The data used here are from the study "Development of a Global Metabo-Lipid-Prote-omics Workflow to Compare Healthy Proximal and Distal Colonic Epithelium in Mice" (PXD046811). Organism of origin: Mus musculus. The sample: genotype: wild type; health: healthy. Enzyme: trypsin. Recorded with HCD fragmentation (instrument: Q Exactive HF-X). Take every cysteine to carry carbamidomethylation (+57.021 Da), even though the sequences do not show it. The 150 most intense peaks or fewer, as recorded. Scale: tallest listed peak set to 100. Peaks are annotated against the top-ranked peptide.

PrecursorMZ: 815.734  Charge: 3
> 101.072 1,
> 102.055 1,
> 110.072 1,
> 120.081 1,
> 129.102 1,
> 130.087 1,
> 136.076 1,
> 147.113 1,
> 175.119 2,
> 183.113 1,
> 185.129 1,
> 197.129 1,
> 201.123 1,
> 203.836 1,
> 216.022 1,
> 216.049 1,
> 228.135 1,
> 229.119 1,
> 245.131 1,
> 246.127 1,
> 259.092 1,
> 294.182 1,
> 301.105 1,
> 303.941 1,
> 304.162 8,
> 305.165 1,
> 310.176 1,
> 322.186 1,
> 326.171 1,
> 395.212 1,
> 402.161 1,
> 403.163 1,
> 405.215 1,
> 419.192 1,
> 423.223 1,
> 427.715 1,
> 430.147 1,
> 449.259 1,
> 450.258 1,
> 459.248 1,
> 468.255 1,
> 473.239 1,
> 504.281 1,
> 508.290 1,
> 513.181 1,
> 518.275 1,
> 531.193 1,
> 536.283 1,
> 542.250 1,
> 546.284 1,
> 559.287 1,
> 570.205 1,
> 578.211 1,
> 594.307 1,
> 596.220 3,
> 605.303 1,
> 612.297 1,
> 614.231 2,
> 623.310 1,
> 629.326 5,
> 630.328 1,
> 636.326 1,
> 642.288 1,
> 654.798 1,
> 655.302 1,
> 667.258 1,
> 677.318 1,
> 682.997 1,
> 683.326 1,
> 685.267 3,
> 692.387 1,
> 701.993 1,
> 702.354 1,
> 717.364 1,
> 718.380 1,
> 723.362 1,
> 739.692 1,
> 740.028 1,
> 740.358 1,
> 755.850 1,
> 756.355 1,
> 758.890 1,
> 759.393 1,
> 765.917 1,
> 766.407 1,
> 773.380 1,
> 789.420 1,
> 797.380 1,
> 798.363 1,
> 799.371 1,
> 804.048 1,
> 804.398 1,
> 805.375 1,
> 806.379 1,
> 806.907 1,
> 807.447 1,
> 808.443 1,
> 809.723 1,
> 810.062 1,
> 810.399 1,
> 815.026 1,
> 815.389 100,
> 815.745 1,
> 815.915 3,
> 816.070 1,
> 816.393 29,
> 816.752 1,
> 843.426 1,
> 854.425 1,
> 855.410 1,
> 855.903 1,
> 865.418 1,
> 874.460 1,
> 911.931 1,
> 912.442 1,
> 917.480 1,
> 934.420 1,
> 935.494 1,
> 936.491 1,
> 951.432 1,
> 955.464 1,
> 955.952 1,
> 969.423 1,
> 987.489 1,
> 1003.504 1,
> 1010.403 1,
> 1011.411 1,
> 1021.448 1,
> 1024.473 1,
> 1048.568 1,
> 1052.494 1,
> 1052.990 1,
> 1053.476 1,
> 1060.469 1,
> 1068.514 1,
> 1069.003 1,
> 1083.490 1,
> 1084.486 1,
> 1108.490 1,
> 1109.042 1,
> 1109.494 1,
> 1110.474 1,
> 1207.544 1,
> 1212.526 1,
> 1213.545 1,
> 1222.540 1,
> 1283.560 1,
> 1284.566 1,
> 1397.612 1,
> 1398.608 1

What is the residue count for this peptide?
Length: 21 residues.

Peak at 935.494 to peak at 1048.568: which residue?
A difference of 113.074 is observed; it matches leucine or isoleucine (L/I), residue mass 113.084.

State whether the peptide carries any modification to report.
No reportable modification.

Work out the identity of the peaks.
y(1) at 147.113, y(2) at 310.176, y(3) at 473.239, y(5) at 717.364, y(6) at 854.425, y(6)++ at 427.715, y(8) at 1083.490, y(8)++ at 542.250, y(9) at 1212.526, y(10) at 1283.560, y(10)++ at 642.288, y(11) at 1397.612, y(12)++ at 755.850, y(14)++ at 855.410, y(15)++ at 911.931, y(16)++ at 955.464, y(18)++ at 1052.494, y(19)++ at 1109.042, y(19)+++ at 739.692, b(2) at 229.119, b(5) at 536.283, b(6) at 623.310, b(8) at 807.447, b(9) at 935.494, b(9)++ at 468.255, b(10) at 1048.568, b(19)++ at 1068.514, y(1)-H2O at 129.102, y(1)-NH3 at 130.087, y(6)-NH3++ at 419.192, y(7)-H2O at 951.432, b(5)-H2O at 518.275, b(6)-H2O at 605.303, b(7)-H2O at 718.380, b(8)-H2O at 789.420, b(8)-H2O++ at 395.212, b(9)-H2O at 917.480, b(9)-H2O++ at 459.248, a(1) at 102.055, a(2) at 201.123, a(5) at 508.290, parent-H2O+++ at 809.723, parent-NH3+++ at 810.062, imm Q at 101.072, imm H at 110.072, imm F at 120.081, imm Y at 136.076, y(19)+++ isotope at 740.028, y(19)+++ 2nd isotope at 740.358, y(12)++ isotope at 756.355, b(8) isotope at 808.443, parent-NH3+++ isotope at 810.399, b(9) isotope at 936.491, y(18)++ isotope at 1052.990, y(8) isotope at 1084.486, y(10) isotope at 1284.566, y(11) isotope at 1398.608

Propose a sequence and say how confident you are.
EVLGHSIAQLNAENDHPFYYK
ID confidence: high, 99%